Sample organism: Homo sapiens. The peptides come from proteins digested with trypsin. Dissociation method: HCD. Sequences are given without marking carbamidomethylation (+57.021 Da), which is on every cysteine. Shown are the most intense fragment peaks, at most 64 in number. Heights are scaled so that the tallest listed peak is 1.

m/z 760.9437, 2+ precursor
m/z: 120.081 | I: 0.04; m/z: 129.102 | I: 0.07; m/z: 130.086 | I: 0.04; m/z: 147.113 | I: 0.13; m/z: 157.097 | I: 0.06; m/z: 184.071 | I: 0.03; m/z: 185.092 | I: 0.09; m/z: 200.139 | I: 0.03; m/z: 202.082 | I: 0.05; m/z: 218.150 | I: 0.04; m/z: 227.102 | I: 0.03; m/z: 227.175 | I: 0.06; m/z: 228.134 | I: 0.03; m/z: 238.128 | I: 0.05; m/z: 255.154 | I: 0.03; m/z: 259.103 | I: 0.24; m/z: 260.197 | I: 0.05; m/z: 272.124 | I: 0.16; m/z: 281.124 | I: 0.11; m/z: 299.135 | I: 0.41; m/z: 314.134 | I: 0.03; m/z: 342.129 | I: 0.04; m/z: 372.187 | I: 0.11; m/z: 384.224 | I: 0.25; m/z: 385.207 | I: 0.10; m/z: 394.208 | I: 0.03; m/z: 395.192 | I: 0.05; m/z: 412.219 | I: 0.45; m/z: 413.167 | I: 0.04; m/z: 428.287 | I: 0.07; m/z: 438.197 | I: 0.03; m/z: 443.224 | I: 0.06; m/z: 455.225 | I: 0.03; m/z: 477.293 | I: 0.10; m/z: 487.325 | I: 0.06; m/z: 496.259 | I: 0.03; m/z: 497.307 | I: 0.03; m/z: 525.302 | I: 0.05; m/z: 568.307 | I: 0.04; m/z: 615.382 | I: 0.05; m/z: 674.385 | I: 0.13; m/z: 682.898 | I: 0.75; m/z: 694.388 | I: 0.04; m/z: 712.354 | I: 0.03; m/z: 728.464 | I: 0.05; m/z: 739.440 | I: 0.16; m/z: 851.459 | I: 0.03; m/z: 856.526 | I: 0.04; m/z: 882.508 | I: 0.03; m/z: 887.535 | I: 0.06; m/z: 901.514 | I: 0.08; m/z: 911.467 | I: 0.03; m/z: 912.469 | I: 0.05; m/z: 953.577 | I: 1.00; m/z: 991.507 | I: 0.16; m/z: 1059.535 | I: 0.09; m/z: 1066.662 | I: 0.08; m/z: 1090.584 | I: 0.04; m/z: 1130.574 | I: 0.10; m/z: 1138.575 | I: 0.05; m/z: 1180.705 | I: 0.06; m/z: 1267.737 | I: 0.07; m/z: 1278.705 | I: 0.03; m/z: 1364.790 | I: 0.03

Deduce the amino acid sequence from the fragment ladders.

At charge 2+, a precursor m/z of 760.9437 gives a neutral mass of 1519.873 Da.

The y ladder begins at 19.018 (water plus a proton) and is read from the C-terminus:
y1 147.113: +128.095 = K
y2 260.197: +113.084 = L/I
y4 487.325: +227.128 = possibly A + R, or L/I + N, or Q + V
y5 615.382: +128.057 = Q
y6 728.464: +113.082 = L/I
y7 856.526: +128.062 = Q
y8 953.577: +97.051 = P
y9 1066.662: +113.085 = L/I
y10 1180.705: +114.043 = N
y11 1267.737: +87.032 = S
y12 1364.790: +97.053 = P
Step from the last y ion to MH+: 156.09 = possibly R, or G + V

The b series goes from the N-terminus, and its starting value is a proton (1.007):
b ion 157.097: +156.090 = possibly R, or G + V
b ion 455.225: +298.128 = an unassigned stretch
b ion 568.307: +113.082 = L/I

Reading, N- to C-terminus: <gap 156.090>PSNLPQLQ<gap 227.128>LK (unresolved stretches are given as masses). L is written for L/I.

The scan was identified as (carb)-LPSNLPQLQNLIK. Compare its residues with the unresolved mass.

Gap 156.090 -> (carb)-L (156.090)
Gap 227.128 -> NL (227.127)
Calculated mass 1519.872 Da; observed 1519.873 Da.

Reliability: very high, 99%
Assigned peaks:
a1 129.10
y1-NH3 130.09
y1 147.11
b1 157.10
int SN-H2O 184.07
int PS 185.09
int NL-CO 200.14
int SN 202.08
int LI 227.18
int NL 228.13
y2 260.20
int PSN-H2O 281.12
int PSN 299.14
int PSNL 412.22
b4-NH3 438.20
b4 455.23
y8++ 477.29
y4 487.33
b5 568.31
y5 615.38
y12-NH3++ 674.39
y12++ 682.90
int PQLQNL 694.39
y6 728.46
y7 856.53
y8 953.58
y9 1066.66
y10 1180.71
y11 1267.74
y12 1364.79